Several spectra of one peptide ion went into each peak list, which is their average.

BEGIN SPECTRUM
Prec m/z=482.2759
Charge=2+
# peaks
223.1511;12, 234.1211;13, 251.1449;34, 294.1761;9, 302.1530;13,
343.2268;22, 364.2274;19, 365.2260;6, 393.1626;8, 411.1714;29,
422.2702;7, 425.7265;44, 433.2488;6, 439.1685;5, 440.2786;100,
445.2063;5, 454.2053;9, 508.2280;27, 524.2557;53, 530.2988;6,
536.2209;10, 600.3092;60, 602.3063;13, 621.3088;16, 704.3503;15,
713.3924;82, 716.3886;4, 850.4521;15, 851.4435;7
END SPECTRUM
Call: IHIC(cam)PPVK
Estimated confidence: very strong, 99%
Modified residues: carbamidomethylation on C4
Calculated monoisotopic mass: 962.5372 Da
Explained intensity: 87%
Backbone bonds with an ion: 5 of 7
Source protein: Eukaryotic translation initiation factor 3 subunit A (TIF3A1, Q9XHR2)
Protein positions: 532-539
Organism: Zea mays
Order not shown by the fragments: P6-K8
Ion assignments: {"440.2786": "y4", "713.3924": "y6", "600.3092": "y5", "524.2557": "b4", "425.7265": "y7^2", "251.1449": "b2", "411.1714": "internal HIC(cam)", "508.2280": "internal HIC(cam)P", "343.2268": "y3", "364.2274": "b3", "621.3088": "b5", "850.4521": "y7", "302.1530": "b5-H2O^2", "223.1511": "a2", "454.2053": "internal C(cam)PPV", "294.1761": "internal PPV", "851.4435": "y7 M+1", "422.2702": "y4-H2O", "365.2260": "b3 M+1"}

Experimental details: Sample organism: Zea mays. Fragmentation: CID.